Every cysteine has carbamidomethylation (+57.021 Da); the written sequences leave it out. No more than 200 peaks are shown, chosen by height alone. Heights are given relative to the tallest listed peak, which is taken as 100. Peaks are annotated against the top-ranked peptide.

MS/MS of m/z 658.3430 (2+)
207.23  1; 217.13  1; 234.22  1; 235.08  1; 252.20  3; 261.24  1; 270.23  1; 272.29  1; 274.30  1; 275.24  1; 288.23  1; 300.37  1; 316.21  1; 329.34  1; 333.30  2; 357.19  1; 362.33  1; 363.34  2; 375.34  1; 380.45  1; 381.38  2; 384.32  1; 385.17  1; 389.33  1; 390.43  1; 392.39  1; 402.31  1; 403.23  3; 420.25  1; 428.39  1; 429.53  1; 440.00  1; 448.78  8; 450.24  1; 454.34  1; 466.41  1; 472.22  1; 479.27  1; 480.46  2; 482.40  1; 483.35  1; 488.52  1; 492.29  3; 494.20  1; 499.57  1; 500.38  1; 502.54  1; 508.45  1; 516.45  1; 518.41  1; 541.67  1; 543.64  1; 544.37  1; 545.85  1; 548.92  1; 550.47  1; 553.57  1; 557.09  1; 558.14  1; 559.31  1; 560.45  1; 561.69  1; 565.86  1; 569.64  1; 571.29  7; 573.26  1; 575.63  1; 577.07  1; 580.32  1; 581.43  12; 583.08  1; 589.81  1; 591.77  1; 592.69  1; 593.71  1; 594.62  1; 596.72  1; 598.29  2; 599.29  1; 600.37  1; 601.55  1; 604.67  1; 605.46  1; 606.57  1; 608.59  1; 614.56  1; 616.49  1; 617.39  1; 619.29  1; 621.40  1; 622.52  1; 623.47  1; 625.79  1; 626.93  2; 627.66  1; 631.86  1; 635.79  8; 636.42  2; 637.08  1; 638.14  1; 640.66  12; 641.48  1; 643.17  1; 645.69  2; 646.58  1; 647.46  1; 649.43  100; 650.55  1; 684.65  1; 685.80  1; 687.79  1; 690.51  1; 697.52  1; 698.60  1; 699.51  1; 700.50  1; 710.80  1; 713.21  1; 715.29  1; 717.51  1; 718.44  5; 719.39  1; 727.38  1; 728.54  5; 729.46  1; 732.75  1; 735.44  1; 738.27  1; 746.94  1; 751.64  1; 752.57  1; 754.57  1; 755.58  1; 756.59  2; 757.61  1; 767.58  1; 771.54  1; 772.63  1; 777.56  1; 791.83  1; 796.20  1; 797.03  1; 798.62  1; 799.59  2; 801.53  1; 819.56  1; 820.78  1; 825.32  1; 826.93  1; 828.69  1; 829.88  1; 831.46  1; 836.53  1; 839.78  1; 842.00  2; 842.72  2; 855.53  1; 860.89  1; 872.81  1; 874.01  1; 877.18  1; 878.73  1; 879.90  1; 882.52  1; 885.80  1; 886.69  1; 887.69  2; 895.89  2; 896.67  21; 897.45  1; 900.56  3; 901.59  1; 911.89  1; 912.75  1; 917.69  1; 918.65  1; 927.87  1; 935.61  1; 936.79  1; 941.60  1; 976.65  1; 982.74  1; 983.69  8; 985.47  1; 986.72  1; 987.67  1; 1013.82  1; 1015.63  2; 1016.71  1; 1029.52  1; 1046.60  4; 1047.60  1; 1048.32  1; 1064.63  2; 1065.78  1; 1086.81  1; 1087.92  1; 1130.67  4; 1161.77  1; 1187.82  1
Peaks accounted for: 252.20 (y2), 333.30 (b3), 363.34 (y3-H2O), 403.23 (b4-NH3), 448.78 (y8++), 492.29 (y9++), 571.29 (b6-NH3), 581.43 (y5), 649.43 (p-H2O++), 718.44 (b7-NH3), 719.39 (b7-NH3 13C), 728.54 (y6), 729.46 (y6 13C), 799.59 (y7), 896.67 (y8), 983.69 (y9), 1046.60 (b10-H2O), 1047.60 (b10-H2O 13C), 1130.67 (y10)
Suggested sequence: QGFSPAFTVEPK[Label:13C(6)15N(2)]
Assignment confidence: 0.99
Other candidates: none
Modified residues: a heavy SILAC label on K12
Elemental formula: C55[13C]6H90N12[15N]2O18
Error: +1.1 ppm
Bonds covered: 7 of 11
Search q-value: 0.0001
Protein: Uncharacterized protein SAV1352 (SAV1352, Q99UC6)
Residues: 40-51
Observed mass: 1314.671 Da

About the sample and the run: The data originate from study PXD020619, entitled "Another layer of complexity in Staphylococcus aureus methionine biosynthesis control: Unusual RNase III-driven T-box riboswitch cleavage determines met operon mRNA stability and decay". The biological source of the sample is Staphylococcus aureus subsp. aureus str. Newman. Enzyme: trypsin. Tandem mass spectra were obtained by CID. Fragment m/z values are accurate only to about 0.5.